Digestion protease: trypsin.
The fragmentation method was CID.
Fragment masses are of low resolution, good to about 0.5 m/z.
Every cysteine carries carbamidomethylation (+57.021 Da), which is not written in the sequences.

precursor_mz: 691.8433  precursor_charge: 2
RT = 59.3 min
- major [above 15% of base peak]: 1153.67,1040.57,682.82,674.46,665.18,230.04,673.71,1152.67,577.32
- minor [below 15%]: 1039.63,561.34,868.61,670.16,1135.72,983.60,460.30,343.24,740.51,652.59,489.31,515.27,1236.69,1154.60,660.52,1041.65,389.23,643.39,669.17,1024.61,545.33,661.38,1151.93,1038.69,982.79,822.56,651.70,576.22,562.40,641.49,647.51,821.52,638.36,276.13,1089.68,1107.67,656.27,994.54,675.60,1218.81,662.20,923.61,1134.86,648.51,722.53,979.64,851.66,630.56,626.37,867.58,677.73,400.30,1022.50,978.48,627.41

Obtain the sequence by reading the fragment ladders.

The 2+ precursor ion, m/z 691.8433, has neutral mass 1381.672 Da.

y series, reading in from the C-terminus, initial value water plus a proton (19.018):
y2 276.13: +257.11 = a gap that could be A + W, or C(+57.02) + P, or E + K/Q, or R + T
y3 389.23: +113.10 = L/I
y5 577.32: +188.09 = a gap that could be G + M, or S + T
y6 740.51: +163.19 = Y
y7 868.61: +128.10 = K/Q
y8 983.60: +114.99 = D
y9 1040.57: +56.97 = G
y10 1153.67: +113.10 = L/I
From the final y ion to the whole peptide (MH+): 229.01 = a gap that could be D + N, or K/Q + T

The b ladder begins at 1.007 (a proton) and is read from the N-terminus:
b2 230.04: +229.03 = a gap that could be D + N, or K/Q + T
b3 343.24: +113.20 = L/I
b4 400.30: +57.06 = G
b5 515.27: +114.97 = D
b6 643.39: +128.12 = K/Q
b? 994.54: +351.15 = a gap of unknown composition
b? 1107.67: +113.13 = L/I
b? 1236.69: +129.02 = E
Step from the final b ion to the whole peptide (MH+ - H2O): 127.98 = K/Q

Combined: (229.03 Da)LGD(K/Q)Y(188.09 Da)LE(K/Q). These steps give only the mass of each gap. L = Leu or Ile.

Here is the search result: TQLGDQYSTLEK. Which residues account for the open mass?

Gap 229.03 -> TQ (229.106)
Gap 188.09 -> ST (188.080)
Calculated mass 1381.673 Da; observed 1381.672 Da.

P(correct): 99%
Fragment assignments: [(230.04, "b2"), (276.13, "y2"), (343.24, "b3"), (389.23, "y3"), (400.30, "b4"), (515.27, "b5"), (577.32, "y5"), (626.37, "b6-NH3"), (641.49, "y11++"), (643.39, "b6"), (682.82, "precursor-H2O++"), (722.53, "y6-H2O"), (740.51, "y6"), (868.61, "y7"), (983.60, "y8"), (994.54, "b9"), (1022.50, "y9-H2O"), (1040.57, "y9"), (1041.65, "y9 13C"), (1089.68, "b10-H2O"), (1107.67, "b10"), (1135.72, "y10-H2O"), (1153.67, "y10"), (1154.60, "y10 13C"), (1236.69, "b11")]